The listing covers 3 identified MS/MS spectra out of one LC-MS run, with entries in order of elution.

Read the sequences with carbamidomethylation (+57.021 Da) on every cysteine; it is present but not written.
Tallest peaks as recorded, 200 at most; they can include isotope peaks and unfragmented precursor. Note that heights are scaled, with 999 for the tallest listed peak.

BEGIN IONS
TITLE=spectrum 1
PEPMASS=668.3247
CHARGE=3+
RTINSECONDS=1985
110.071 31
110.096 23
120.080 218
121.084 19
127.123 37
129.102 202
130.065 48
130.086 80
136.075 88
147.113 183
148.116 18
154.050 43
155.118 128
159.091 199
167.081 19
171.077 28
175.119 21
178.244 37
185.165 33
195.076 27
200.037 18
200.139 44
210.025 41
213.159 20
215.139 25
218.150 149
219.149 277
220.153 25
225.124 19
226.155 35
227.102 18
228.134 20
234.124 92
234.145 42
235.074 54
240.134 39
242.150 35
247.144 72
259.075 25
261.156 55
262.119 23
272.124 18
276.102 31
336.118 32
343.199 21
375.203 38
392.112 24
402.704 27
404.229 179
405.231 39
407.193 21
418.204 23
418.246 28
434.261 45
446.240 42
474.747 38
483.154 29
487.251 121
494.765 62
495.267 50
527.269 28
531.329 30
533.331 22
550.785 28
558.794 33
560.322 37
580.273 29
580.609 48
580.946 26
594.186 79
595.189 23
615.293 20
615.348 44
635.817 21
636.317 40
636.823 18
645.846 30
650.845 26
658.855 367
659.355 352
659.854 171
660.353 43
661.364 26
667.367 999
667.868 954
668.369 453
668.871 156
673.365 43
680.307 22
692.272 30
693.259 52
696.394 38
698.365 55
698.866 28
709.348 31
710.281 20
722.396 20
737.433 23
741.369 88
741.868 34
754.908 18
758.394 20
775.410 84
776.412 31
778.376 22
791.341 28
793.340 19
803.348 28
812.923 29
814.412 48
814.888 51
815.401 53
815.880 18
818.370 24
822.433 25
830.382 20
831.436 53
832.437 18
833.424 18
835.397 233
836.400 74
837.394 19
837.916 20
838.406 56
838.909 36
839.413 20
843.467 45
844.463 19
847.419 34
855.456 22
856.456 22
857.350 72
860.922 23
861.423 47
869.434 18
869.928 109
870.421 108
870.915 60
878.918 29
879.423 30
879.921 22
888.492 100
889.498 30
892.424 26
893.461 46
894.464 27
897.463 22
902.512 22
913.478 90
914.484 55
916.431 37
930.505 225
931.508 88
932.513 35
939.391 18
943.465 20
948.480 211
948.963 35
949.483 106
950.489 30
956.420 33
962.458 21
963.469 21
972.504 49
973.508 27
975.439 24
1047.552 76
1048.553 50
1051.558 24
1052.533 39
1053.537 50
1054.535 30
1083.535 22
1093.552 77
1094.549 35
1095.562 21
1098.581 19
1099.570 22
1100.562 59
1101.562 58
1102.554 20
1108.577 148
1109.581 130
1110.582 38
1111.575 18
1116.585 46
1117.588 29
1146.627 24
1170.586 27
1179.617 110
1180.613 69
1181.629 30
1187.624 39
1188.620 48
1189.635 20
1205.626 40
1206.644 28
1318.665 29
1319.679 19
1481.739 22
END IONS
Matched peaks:
mz,ion
147.113,y1
261.156,y2
487.251,y4
615.348,y5
778.376,y6
835.397,y7
418.204,y7 2+
948.480,y8
474.747,y8 2+
1047.552,y9
1146.627,y10
1318.665,y12
1481.739,y13
741.369,y13 2+
814.888,y14 2+
878.918,y15 2+
247.144,b2
375.203,b3
857.350,b7
956.420,b8
129.102,y1-H2O
130.086,y1-NH3
818.370,y7-NH3
892.424,b8-CH4SO
939.391,b8-NH3
219.149,a2
272.124,internal GDV
336.118,internal YGD
483.154,internal M[+15.9949]YGD
120.080,imm. F
136.075,imm. Y
121.084,imm. F 13C
148.116,y1 13C
220.153,a2 13C
741.868,y13 2+ 13C
836.400,y7 13C
879.423,y15 2+ 13C
879.921,y15 2+ 13C2
949.483,y8 13C
950.489,y8 13C2
1048.553,y9 13C
1319.679,y12 13C
What it could be: {"FVQM[+15.9949]YGDVVLGM[+31.9898]KPENK": "strong, 90%"}
PTMs: oxidation on M4 and dioxidation on M12
Mass error: -0.9 ppm
Backbone bonds with an ion: 13 of 16
Stretches of unproven order: F1-V2, G6-D7, P14-E15

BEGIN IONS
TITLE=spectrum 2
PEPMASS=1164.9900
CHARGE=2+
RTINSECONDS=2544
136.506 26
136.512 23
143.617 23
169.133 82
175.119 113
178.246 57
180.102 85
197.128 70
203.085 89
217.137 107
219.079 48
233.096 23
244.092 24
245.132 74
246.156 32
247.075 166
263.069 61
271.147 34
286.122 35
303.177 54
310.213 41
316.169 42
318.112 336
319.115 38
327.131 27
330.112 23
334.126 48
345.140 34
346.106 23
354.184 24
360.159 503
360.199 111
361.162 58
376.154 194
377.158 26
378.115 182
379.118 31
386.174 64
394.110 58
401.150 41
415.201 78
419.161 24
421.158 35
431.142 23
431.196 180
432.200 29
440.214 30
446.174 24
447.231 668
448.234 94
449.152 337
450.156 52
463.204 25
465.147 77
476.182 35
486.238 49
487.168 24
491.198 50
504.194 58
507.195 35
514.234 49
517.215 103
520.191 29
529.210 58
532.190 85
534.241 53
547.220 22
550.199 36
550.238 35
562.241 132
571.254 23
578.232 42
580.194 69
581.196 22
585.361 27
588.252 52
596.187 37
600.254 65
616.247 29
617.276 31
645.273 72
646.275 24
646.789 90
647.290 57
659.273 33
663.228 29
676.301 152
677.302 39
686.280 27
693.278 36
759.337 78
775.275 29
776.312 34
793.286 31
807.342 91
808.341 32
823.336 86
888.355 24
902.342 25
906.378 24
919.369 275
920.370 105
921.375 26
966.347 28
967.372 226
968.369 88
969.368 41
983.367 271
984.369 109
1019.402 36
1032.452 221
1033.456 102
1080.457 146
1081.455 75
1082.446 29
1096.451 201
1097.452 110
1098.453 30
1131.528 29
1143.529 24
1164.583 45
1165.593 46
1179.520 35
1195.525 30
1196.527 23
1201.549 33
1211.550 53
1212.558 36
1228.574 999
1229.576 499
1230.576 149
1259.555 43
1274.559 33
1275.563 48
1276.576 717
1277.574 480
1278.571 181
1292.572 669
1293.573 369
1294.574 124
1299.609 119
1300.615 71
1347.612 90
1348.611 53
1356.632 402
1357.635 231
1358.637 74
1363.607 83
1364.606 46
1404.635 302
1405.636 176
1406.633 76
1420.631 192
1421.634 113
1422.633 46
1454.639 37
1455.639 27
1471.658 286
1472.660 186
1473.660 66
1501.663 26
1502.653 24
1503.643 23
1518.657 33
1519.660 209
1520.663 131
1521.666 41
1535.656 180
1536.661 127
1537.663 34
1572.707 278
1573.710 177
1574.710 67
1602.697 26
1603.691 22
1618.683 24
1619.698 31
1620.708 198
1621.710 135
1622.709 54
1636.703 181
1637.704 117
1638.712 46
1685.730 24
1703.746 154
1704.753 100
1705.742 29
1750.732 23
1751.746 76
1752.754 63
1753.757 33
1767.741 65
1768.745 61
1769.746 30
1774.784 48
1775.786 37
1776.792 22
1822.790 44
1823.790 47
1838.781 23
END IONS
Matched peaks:
mz,ion
175.119,y1
246.156,y2
303.177,y3
360.199,y4
447.231,y5
676.301,y7
823.336,y8
983.367,y9
1096.451,y10
1195.525,y11
1292.572,y12
646.789,y12 2+
1363.607,y13
1420.631,y14
1535.656,y15
1636.703,y16
1838.781,y18
245.132,b2
360.159,b3
491.198,b4
562.241,b5
693.278,b6
659.273,y7-NH3
759.337,y8-CH4SO
919.369,y9-CH4SO
966.347,y9-NH3
1032.452,y10-CH4SO
1131.528,y11-CH4SO
1228.574,y12-CH4SO
1274.559,y12-H2O
1299.609,y13-CH4SO
1356.632,y14-CH4SO
1471.658,y15-CH4SO
1572.707,y16-CH4SO
1618.683,y16-H2O
1703.746,y17-CH4SO
1774.784,y18-CH4SO
776.312,b7-H2O
1019.402,b10-H2O
217.137,a2
463.204,a4
534.241,a5
244.092,internal N[+0.9840]GA
310.213,internal PVI
318.112,internal DMA
334.126,internal MAM
345.140,internal TN[+0.9840]GA
378.115,internal MDM
419.161,internal AMTN[+0.9840]
421.158,internal ICM[+15.9949]
449.152,internal MDMA
617.276,internal PVICM[+15.9949]
319.115,internal DMA 13C
361.162,b3 13C
379.118,internal MDM 13C
448.234,y5 13C
450.156,internal MDMA 13C
647.290,y12 2+ 13C
677.302,y7 13C
920.370,y9-CH4SO 13C
921.375,y9-CH4SO 13C2
984.369,y9 13C
1033.456,y10-CH4SO 13C
1097.452,y10 13C
1098.453,y10 13C2
1196.527,y11 13C
1229.576,y12-CH4SO 13C
1230.576,y12-CH4SO 13C2
1275.563,y12-H2O 13C
1293.573,y12 13C
1294.574,y12 13C2
1300.615,y13-CH4SO 13C
1357.635,y14-CH4SO 13C
1358.637,y14-CH4SO 13C2
1364.606,y13 13C
1421.634,y14 13C
1422.633,y14 13C2
1472.660,y15-CH4SO 13C
1473.660,y15-CH4SO 13C2
1536.661,y15 13C
1537.663,y15 13C2
1573.710,y16-CH4SO 13C
1574.710,y16-CH4SO 13C2
1619.698,y16-H2O 13C
1637.704,y16 13C
1638.712,y16 13C2
1704.753,y17-CH4SO 13C
1705.742,y17-CH4SO 13C2
1775.786,y18-CH4SO 13C
1776.792,y18-CH4SO 13C2
What it could be: {"IMDMAMTN[+0.9840]GAPVICM[+15.9949]NDSGGAR": "strong, 95%"}
PTMs: deamidation on N8 and oxidation on M15
Mass error: -1.0 ppm
Backbone bonds with an ion: 19 of 21
Stretches of unproven order: I1-M2, N16-D17

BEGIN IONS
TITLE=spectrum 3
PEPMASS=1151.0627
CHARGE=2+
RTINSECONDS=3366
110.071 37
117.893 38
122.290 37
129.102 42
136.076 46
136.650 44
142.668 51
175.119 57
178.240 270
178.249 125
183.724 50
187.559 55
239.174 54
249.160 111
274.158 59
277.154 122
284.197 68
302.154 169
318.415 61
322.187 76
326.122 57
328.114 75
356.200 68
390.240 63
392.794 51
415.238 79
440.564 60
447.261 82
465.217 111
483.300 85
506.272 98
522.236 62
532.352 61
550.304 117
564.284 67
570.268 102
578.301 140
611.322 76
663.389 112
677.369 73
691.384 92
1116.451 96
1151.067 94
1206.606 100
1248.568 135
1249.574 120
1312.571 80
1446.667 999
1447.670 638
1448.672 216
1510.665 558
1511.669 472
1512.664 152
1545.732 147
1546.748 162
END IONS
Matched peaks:
mz,ion
175.119,y1
322.187,y2
570.268,y4
1116.451,y9
1312.571,y11
1510.665,y13
302.154,b3
415.238,b4
578.301,b5
691.384,b6
506.272,y4-CH4SO
1248.568,y11-CH4SO
1446.667,y13-CH4SO
1545.732,y14-CH4SO
274.158,a3
550.304,a5
663.389,a6
284.197,internal GIL
390.240,internal ILY
447.261,internal GILY
136.076,imm. Y
1249.574,y11-CH4SO 13C
1447.670,y13-CH4SO 13C
1448.672,y13-CH4SO 13C2
1511.669,y13 13C
1512.664,y13 13C2
1546.748,y14-CH4SO 13C
What it could be: {"MGILYLVPTPVGNMEDM[+15.9949]TFR at M+1": "strong, 90%", "MGILYLVPTPVGNM[+15.9949]EDMTFR at M+1": "very weak, 10%"}
PTMs: oxidation on M17
Backbone bonds with an ion: 10 of 19
Stretches of unproven order: M1-I3, P8-T9, P10-V11, G12-D16, M17-T18

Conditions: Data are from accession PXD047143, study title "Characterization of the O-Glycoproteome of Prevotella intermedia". Organism(s): Prevotella intermedia ATCC 25611 = DSM 20706. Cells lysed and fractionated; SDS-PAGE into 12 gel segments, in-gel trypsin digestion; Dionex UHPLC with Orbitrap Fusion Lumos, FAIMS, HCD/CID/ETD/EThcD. Sample conditions: strain: ATCC 25611. Enzyme: trypsin. Fragmentation: HCD; instrument: Orbitrap Fusion Lumos.